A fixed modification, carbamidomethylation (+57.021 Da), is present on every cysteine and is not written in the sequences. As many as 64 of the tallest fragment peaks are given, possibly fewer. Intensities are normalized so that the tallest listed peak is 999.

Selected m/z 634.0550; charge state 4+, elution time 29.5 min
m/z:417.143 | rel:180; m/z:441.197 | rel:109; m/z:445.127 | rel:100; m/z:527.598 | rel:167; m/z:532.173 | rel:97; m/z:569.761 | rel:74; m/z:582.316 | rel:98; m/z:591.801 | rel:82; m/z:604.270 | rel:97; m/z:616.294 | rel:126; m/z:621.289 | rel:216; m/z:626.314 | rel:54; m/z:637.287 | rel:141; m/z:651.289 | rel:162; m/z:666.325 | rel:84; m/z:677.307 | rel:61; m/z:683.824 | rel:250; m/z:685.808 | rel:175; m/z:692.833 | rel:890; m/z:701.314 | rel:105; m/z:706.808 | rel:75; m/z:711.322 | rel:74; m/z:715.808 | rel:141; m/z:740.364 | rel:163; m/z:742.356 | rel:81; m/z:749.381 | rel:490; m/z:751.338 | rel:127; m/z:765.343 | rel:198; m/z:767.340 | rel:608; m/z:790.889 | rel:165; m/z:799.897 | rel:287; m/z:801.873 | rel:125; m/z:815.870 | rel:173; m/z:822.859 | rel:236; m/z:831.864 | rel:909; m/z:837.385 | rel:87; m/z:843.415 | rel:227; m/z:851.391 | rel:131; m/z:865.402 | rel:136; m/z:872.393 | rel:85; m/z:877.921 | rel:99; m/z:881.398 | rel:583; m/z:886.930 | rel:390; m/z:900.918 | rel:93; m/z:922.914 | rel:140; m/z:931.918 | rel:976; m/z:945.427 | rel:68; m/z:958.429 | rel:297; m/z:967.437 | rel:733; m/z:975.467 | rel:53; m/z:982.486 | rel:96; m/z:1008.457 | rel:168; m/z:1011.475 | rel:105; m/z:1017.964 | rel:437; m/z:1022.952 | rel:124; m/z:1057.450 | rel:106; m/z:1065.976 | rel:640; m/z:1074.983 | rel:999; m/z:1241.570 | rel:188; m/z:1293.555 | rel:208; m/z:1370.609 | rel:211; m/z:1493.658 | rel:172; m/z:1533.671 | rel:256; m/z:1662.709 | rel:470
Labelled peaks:
604.270: y5
621.289: y10^2
685.808: y11^2
767.340: y12^2
822.859: y13-H2O^2
831.864: y13^2
872.393: y14-H2O^2
881.398: y14^2
922.914: y15-H2O^2
931.918: y15^2
958.429: y16-H2O^2
967.437: y16^2
1011.475: y8
1017.964: y17^2
1065.976: y18-H2O^2
1074.983: y18^2
1241.570: y10
1370.609: y11
1533.671: y12
1662.709: y13
Best candidate: GITINTATVEYETENRHYAHVD (prob. 0.99)
Modifications: none
Backbone bonds with an ion: 11 of 21
Neutral mass: 2532.191 Da
Peptide ends: one end was not made by the enzyme
Order not shown by the fragments: G1-I4, T13-E14, N15-H17, Y18-D22

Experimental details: The sample under study is from Arabidopsis thaliana. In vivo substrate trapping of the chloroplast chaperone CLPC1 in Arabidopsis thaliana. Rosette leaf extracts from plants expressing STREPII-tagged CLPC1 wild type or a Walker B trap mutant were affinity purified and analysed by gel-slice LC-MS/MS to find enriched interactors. The sample: material: rosette leaf, StrepTactin affinity eluate. Cleaved with trypsin. Instrument | Q Exactive.